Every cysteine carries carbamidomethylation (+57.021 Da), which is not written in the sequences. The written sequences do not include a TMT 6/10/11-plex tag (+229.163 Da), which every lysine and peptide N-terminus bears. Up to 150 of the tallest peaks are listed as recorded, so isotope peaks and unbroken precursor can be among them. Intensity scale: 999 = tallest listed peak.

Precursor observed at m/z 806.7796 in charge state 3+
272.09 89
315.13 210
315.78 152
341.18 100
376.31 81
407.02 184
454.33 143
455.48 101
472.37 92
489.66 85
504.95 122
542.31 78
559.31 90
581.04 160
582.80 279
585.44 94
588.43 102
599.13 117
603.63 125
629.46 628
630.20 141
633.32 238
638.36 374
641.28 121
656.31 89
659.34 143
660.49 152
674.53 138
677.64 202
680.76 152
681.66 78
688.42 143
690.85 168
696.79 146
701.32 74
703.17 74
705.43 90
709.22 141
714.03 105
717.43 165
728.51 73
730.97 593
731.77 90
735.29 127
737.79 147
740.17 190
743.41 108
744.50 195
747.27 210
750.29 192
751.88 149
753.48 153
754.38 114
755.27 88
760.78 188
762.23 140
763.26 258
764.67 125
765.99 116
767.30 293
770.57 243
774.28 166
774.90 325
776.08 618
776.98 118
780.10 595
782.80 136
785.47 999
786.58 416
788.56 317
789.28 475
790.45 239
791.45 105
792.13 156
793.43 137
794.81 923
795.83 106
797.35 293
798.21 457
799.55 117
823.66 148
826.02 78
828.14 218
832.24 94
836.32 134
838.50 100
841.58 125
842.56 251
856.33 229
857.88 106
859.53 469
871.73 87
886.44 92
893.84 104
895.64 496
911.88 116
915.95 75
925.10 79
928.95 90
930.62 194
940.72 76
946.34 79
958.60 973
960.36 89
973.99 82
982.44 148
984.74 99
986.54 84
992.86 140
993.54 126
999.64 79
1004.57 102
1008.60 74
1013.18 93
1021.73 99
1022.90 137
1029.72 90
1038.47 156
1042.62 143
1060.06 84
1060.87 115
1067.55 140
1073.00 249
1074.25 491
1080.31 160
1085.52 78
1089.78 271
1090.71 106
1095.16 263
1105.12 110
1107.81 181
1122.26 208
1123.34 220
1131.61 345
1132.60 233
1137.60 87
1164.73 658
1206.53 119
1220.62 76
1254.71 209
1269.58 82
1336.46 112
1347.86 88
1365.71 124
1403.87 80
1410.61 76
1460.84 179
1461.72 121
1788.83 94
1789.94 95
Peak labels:
  272.09 y2
  629.46 y3
  744.50 y4
  930.62 y5
  1067.55 y6
  1164.73 y7
  1460.84 y10
  730.97 y10++
  973.99 y15++
  472.37 b2
  788.56 b5
  859.53 b6
  958.60 b7
  1254.71 b10
  895.64 b14++
  1074.25 b15++
  454.33 b2-H2O
  940.72 b7-H2O
  1461.72 y10 isotope
Proposed sequence: LEQSTAVPAQPHWDKPR
Est. probability: 0.99
Lower-ranked matches: none found
PTMs: only the fixed ones | Elemental formula: C103[13C]8H174N28[15N]2O30 | Monoisotopic mass: 2417.3221 Da | Precursor error: -2.1 ppm | Explained intensity: 22% | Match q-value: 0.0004 | Protein: Presequence protease, mitochondrial (Pitrm1, Q8K411) | Protein positions: 291-307 | Species: Mus musculus | Order taken from the database: L1-E2, Q3-T5, P8-Q10, P16-R17

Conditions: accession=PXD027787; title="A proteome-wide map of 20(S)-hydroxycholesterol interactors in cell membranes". This one is from Mus musculus. Experimental condition: strain: NIH3T3; material: cell lysate; extract: biotinylated 20(S)-hydroxycholesterol probe pulldown; method: TMT6plex labelling, real-time search. The proteins underwent trypsin digestion. Fragmentation method: CID. The fragment scans are low resolution (about ±0.5 m/z).